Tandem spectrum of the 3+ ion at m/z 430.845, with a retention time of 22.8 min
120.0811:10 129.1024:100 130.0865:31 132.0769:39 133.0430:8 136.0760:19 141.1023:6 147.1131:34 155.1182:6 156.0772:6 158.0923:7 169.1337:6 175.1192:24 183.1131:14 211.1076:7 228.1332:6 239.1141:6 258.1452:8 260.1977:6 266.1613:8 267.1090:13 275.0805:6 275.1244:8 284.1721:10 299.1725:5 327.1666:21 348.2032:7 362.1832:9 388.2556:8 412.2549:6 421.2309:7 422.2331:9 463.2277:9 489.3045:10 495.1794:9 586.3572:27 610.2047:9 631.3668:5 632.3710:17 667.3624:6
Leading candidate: HELTAEDC(cam)C(cam)R [very likely, 90%]
PTMs: carbamidomethylation on C8 and carbamidomethylation on C9; Cleavages seen: 4 of 9; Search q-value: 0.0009; Source protein: Oligoendopeptidase F, putative (TDE_2001, Q73L64); Species: Treponema denticola; Neutral mass: 1289.513 Da
Fragment ions:
| m/z | ion |
|---|---|
| 133.0430 | immonium C(cam) |
| 158.0923 | y1-NH3 |
| 175.1192 | y1 |
| 239.1141 | a2 |
| 267.1090 | b2 |
| 362.1832 | b3-H2O |
| 463.2277 | b4-H2O |
| 495.1794 | y3 |
| 610.2047 | y4 |

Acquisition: The analysed material came from Treponema denticola ATCC 35405. Proteins were subjected to digestion with trypsin. MS instrument: Q Exactive | fragmentation: HCD.